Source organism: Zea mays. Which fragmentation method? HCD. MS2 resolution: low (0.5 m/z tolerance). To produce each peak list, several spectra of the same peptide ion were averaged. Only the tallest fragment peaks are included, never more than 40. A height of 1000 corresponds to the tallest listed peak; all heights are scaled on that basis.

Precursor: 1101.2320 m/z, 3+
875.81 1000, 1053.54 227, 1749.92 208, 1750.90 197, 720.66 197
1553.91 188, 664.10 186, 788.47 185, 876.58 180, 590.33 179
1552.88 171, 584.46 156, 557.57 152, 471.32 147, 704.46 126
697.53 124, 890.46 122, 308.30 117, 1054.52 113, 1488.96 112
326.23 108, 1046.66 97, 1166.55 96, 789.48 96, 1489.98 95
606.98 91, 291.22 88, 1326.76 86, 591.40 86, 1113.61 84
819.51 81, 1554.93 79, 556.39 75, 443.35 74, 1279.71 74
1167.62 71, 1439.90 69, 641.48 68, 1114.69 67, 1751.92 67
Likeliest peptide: LGHGIYM[Oxidation]PLDVNLLPPLYLIYADNPSDSGK [almost certain, 99%]
Mods: oxidation on M7 | Monoisotopic mass: 3300.6741 Da | Backbone bonds with an ion: 17 of 29 | Order taken from the database: L1-H3, G4-Y6, L9-D10, P15-Y18, P25-D27, S28-K30
Ion assignments: 875.81: y_16 2+, 1053.54: y_10, 1749.92: y_16, 1750.90: y_16 isotope, 720.66: b_13 2+, 1553.91: b_14 isotope, 664.10: b_12 2+, 788.47: b_7, 590.33: y_6, 1552.88: b_14, 557.57: b_10 2+, 704.46: y_7, 890.46: y_9, 308.30: b_3, 1054.52: y_10 isotope, 1488.96: y_27-H2O 2+, 1166.55: y_11, 789.48: b_7 isotope, 606.98: b_11 2+, 291.22: y_3, 1326.76: b_12, 591.40: y_6 isotope, 1113.61: b_10, 819.51: y_8, 443.35: b_8 2+, 1279.71: y_12, 1167.62: y_11 isotope, 641.48: b_6, 1114.69: b_10 isotope